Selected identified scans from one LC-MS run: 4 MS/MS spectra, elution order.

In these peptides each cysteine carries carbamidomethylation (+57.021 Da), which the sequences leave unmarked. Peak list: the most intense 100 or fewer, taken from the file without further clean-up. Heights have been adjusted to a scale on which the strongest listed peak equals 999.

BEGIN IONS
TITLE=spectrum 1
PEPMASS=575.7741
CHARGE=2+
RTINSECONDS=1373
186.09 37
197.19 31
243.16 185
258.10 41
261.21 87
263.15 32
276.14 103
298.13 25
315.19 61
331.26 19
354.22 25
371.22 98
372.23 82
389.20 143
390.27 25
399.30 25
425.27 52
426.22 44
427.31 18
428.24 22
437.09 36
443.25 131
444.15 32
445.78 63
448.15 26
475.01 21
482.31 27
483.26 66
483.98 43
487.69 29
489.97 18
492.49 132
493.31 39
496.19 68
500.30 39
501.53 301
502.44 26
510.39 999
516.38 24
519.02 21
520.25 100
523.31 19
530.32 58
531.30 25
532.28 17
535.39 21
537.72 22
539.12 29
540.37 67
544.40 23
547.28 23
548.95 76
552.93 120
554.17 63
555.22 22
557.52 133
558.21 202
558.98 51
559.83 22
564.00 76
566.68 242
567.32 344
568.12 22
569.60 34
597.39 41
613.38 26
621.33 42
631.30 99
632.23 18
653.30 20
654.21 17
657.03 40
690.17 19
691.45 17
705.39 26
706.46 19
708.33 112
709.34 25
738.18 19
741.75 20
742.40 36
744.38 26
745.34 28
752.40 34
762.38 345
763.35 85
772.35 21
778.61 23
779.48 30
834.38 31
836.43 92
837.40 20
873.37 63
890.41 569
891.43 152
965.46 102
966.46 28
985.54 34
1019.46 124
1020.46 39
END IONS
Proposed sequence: ANEKSTMQEL
Certainty: confident
Precursor error: +0.1 ppm | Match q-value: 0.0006
Peak identities:
510.39  b9++
890.41  b8+
762.38  b7+
566.68  precursor-H2O++
243.16  y2-H2O+
891.43  b8+ isotope
389.20  y3+
443.25  b4+
1019.46  b9+
708.33  y6+
965.46  y8+
520.25  y4+
631.30  b6+
371.22  y3-H2O+
836.43  y7+
261.21  y2+
763.35  b7+ isotope
873.37  b8-NH3+
315.19  b3+
530.32  b5+
425.27  b4-H2O+
621.33  y5+
1020.46  b9+ isotope
186.09  b2+
444.15  b4+ isotope
966.46  y8+ isotope
745.34  b7-NH3+
613.38  b6-H2O+
744.38  b7-H2O+
390.27  y3+ isotope
298.13  b3-NH3+
709.34  y6+ isotope
531.30  b5+ isotope
837.40  y7+ isotope
632.23  b6+ isotope

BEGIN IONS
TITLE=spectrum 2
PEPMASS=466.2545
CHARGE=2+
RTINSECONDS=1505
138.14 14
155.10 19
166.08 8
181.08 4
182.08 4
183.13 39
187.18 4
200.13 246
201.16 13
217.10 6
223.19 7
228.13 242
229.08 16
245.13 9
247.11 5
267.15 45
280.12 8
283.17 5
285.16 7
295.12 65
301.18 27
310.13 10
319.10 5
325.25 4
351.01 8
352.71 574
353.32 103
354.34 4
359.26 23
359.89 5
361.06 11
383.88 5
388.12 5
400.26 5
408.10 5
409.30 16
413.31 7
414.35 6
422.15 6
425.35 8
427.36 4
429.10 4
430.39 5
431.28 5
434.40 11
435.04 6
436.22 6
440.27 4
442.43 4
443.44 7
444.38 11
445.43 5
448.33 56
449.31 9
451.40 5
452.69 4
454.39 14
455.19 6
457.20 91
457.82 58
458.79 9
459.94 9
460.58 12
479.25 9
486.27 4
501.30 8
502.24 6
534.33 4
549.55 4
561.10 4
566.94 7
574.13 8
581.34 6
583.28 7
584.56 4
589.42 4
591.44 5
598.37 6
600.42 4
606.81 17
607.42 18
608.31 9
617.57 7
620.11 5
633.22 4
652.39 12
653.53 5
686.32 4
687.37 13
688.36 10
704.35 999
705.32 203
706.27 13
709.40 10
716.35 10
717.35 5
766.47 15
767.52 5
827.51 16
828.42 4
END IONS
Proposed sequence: NLPQKAGGF
Certainty: confident
Precursor error: +2.3 ppm | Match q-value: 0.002
Peak identities:
704.35  y7+
352.71  y7++
200.13  a2+
228.13  b2+
705.32  y7+ isotope
457.20  precursor-H2O++

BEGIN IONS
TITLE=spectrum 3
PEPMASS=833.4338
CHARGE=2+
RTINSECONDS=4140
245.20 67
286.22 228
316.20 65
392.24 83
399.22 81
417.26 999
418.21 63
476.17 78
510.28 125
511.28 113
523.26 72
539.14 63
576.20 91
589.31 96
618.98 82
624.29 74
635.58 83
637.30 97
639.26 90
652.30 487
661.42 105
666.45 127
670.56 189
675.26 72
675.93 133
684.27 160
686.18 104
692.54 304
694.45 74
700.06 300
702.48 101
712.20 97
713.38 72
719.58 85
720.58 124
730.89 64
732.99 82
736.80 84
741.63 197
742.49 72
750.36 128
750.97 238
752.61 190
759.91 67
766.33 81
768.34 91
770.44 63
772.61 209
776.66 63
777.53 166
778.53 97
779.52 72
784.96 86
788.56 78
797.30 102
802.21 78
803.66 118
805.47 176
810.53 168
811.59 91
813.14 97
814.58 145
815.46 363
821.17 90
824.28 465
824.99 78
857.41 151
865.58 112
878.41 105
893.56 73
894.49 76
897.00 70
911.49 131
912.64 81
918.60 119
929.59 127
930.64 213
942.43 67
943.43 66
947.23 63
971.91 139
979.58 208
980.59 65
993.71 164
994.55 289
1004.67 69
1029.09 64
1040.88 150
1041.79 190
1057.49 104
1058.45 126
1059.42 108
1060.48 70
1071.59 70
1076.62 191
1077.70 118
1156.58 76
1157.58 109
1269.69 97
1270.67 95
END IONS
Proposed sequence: ISDICPKKDVLETF selected as M+1
Certainty: confident
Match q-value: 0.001
Peak identities:
417.26  y7-H2O++
824.28  precursor-H2O++
979.58  y8+
1076.62  y9+
814.58  b7+
1077.70  y9+ isotope
1057.49  b9+
686.18  b6+
1269.69  b11+
589.31  b5+
1270.67  b11+ isotope
732.99  y12++
618.98  y10++
1156.58  b10+
942.43  b8+
980.59  y8+ isotope
316.20  b3+
776.66  y13++

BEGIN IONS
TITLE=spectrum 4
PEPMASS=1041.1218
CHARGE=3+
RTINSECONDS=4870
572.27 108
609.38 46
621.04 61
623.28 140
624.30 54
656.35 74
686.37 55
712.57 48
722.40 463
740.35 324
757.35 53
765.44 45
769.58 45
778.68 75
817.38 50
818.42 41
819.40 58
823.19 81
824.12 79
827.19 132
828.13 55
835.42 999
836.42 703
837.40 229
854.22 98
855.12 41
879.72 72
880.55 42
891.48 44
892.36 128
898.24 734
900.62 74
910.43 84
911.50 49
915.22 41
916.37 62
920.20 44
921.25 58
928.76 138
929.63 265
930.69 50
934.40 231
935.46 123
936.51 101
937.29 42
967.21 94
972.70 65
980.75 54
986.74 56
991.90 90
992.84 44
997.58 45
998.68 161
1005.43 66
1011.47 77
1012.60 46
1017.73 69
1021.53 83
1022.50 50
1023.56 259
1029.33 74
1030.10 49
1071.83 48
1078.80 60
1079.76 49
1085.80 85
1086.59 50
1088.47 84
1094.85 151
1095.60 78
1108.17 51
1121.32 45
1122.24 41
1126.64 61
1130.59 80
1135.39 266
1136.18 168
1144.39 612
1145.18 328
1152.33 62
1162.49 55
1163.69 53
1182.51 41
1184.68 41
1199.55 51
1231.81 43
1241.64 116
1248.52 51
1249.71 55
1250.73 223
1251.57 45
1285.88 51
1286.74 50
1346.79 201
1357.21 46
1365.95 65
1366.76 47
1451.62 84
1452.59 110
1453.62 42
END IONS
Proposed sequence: EWDPVRQQCKDIDECDIVPDACKGGM
Certainty: confident
Precursor error: +0.8 ppm | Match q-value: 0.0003
Peak identities:
835.42  y8+
898.24  y16++
1144.39  b18++
934.40  y9+
1094.85  b17++
623.28  y6+
935.46  y9+ isotope
1451.62  y13+
1021.53  b8-H2O+
1162.49  y11+
624.30  y6+ isotope
1199.55  b9+
817.38  y8-H2O+

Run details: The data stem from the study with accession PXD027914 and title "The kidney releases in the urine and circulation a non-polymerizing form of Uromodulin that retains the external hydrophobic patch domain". Sample species: Homo sapiens. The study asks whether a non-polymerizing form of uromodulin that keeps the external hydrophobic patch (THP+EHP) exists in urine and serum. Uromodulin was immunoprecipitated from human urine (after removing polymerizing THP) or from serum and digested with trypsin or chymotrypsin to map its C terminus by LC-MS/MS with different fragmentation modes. The sample: method: Orbitrap Fusion Lumos, chymotrypsin digest, CID. The digesting enzyme was chymotrypsin. Fragmentation by CID. The fragment scans are low resolution (about ±0.5 m/z).